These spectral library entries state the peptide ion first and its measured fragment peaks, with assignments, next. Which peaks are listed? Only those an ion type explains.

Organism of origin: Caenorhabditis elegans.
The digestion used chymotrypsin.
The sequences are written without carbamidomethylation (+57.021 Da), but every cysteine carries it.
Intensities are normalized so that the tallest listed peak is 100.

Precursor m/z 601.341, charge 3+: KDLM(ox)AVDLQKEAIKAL
201.12,34 int DL-CO
203.14,53 y2
226.12,22 b2-H2O
229.12,32 int DL
240.13,36 int KE-H2O
242.15,18 int LQ
242.19,23 int IK
258.14,19 int KE
329.18,20 int KEA
331.23,43 y3
357.18,19 int DLQ
440.25,22 b4-CH4SO
442.27,33 y8-NH3++
575.29,36 b5
674.36,32 b6
725.38,35 b7-CH4SO
772.49,44 y7
789.38,100 b7
902.46,40 b8
966.53,18 b9-CH4SO
1030.53,36 b9
1269.65,17 b11-H2O
1287.66,19 b11
1358.70,38 b12
Conf.: 99%

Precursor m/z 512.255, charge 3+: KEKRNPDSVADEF
143.12,6 int VA-CO
159.11,7 int SV-CO
166.09,100 y1
171.11,8 int VA
187.11,7 int SV
217.08,9 int DE-CO
240.13,10 b2-H2O
245.08,11 int DE
277.12,23 y2-H2O
656.39,7 b5
868.47,26 b7
937.49,14 b8-H2O
955.50,34 b8
1026.57,39 a9
1036.56,11 b9-H2O
1054.57,40 b9
1097.61,9 a10
1125.60,29 b10
1222.62,10 b11-H2O
1240.63,62 b11
1341.68,7 a12
1351.66,7 b12-H2O
1369.67,23 b12
Conf.: 99%

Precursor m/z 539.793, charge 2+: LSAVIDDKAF
120.08,12 imm. F
143.12,25 int AV-CO
159.08,11 int SA
166.09,13 y1
171.11,17 int AV
173.13,41 a2
183.11,75 b2-H2O
201.12,33 b2
244.13,38 int DK
254.15,100 b3-H2O
258.15,27 int SAV
272.16,31 b3
315.17,10 int DKA
343.23,25 a4
344.15,19 int IDD
359.16,25 int DDK
365.22,26 y3
371.23,15 b4
430.19,35 int DDKA
472.24,25 int IDDK
480.25,27 y4
595.27,40 y5
708.36,45 y6
807.42,12 y7
878.46,11 y8
965.49,12 y9
Conf.: 99%

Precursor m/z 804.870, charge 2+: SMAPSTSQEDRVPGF
191.09,68 a2
219.08,84 b2
320.16,94 y3
575.33,35 y5
690.36,33 y6
819.40,33 y7
1034.49,59 y9
1135.54,46 y10
1222.57,60 y11
1319.62,100 y12
Conf.: 99%